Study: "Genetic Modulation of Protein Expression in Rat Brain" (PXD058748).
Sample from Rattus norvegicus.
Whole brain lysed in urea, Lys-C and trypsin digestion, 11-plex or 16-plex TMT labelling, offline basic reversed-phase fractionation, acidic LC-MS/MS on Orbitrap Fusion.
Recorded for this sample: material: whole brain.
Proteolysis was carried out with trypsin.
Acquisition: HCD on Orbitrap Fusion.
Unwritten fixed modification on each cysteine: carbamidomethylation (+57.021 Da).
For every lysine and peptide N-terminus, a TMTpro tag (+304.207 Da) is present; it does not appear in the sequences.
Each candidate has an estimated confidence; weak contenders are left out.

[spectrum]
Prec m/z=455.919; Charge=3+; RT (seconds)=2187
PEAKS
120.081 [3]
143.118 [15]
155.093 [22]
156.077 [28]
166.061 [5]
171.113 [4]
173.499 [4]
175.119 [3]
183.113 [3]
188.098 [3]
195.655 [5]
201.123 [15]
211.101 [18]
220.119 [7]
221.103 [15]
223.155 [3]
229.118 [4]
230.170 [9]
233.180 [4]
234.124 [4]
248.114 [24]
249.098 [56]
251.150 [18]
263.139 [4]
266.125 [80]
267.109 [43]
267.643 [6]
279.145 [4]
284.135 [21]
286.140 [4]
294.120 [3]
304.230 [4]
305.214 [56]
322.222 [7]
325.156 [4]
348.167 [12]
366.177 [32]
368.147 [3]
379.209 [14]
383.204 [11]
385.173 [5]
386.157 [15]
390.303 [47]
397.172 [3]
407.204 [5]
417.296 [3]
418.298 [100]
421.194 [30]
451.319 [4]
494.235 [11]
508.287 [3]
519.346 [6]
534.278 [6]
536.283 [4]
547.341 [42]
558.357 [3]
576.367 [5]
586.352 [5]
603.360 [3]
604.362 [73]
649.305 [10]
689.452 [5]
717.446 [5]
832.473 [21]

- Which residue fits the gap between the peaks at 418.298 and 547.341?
  Observed 129.043, residue mass 129.043, matched to glutamate (E).

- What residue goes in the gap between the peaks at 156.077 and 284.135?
  The step is 128.058; glutamine (Q) has residue mass 128.059 and matches it.

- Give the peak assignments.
  156.08 = y1, 284.14 = y2, 421.19 = y3, 211.10 = y3++, 534.28 = y4, 267.64 = y4++, 649.31 = y5, 325.16 = y5++, 418.30 = b1, 547.34 = b2, 604.36 = b3, 717.45 = b4, 832.47 = b5, 266.13 = y2-H2O, 267.11 = y2-NH3, 586.35 = b3-H2O, 390.30 = a1, 519.35 = a2, 576.37 = a3, 689.45 = a4, 143.12 = int GL-CO, 171.11 = int GL, 201.12 = int LD-CO, 223.16 = int IH-CO, 229.12 = int LD, 251.15 = int IH, 286.14 = int GLD, 366.18 = int DIH, 379.21 = int IHQ, 494.24 = int DIHQ, 305.21 = cleaved tag

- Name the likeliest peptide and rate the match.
  LEGLDIHQH, 0.99

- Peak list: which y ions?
  y1, y2, y3, y4 and y5.

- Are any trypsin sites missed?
  None present.

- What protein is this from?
  Golgi apparatus membrane protein TVP23 homolog (Tvp23a, A6K4K0), residues 214 to 222.

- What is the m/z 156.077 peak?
  The peak at m/z 156.077 is the ion y1, which here means the last residue (H), charge 1+.